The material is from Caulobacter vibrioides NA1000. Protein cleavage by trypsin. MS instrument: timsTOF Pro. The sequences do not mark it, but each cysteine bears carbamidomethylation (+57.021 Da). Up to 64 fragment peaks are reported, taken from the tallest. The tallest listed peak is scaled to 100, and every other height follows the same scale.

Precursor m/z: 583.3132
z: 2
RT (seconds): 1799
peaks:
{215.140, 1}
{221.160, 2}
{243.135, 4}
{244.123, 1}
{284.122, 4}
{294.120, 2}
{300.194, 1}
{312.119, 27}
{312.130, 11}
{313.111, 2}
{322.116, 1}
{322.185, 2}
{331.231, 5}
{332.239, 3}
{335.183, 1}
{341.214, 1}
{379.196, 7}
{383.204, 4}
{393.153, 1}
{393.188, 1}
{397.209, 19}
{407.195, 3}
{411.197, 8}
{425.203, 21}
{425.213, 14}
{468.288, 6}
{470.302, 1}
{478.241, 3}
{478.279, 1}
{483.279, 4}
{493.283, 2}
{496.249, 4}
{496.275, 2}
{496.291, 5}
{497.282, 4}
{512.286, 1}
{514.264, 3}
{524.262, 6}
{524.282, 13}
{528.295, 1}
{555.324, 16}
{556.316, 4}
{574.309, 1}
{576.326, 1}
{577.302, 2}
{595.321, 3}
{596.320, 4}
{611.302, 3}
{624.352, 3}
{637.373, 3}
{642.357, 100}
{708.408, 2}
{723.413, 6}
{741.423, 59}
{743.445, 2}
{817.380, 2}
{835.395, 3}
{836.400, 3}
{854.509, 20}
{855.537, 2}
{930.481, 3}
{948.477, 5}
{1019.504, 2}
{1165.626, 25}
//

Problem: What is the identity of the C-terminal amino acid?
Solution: The residue is lysine (K).

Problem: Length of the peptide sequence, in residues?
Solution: 11 residues in total.

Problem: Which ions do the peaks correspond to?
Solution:
- 331.231: y3 +IAK
- 468.288: y4 +H
- 555.324: y5 +S
- 642.357: y6 +S
- 741.423: y7 +V
- 854.509: y8 +L
- 312.119: b3 +[Gln->pyro-Glu]-QAE
- 425.203: b4 +L
- 524.262: b5 +V
- 611.302: b6 +S
- 835.395: b8 +SH
- 948.477: b9 +I
- 1019.504: b10 +A
- 624.352: y6-H2O
- 723.413: y7-H2O
- 483.279: y9-H2O²⁺
- 407.195: b4-H2O
- 817.380: b8-H2O
- 284.122: a3
- 397.209: a4
- 496.275: a5
- 574.309: p-H2O²⁺
- 1165.626: p
- 215.140: internal-EL-CO
- 243.135: internal-EL
- 294.120: internal-SSH-H2O
- 300.194: internal-LVS
- 312.130: internal-SSH
- 322.185: internal-HIA
- 411.197: internal-VSSH
- 425.213: internal-SSHI

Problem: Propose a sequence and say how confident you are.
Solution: [Gln->pyro-Glu]-QAELVSSHIAK
Probability: 0.99

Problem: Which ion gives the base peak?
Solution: m/z 642.357 is due to y6, that is, the last 6 residues (SSHIAK), charge 1+.

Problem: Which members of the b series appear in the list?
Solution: b3, b4, b5, b6, b8, b9 and b10.

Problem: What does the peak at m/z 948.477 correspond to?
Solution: Peak at m/z 948.477, assigned b9: the first 9 residues (QAELVSSHI), charge 1+.